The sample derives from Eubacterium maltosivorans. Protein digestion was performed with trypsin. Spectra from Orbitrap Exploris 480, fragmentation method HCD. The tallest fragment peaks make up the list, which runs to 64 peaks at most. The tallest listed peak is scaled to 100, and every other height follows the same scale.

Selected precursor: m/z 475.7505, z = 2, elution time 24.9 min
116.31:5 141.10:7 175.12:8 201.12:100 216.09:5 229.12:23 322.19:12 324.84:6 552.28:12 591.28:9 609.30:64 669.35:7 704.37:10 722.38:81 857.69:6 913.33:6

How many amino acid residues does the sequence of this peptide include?
8 residues long.

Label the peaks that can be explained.
175.12 is y_1; 322.19 is y_2; 552.28 is y_4; 609.30 is y_5; 722.38 is y_6; 229.12 is b_2; 591.28 is y_5-H2O; 704.37 is y_6-H2O; 201.12 is a_2

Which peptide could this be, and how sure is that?
DILGTEFR [0.99]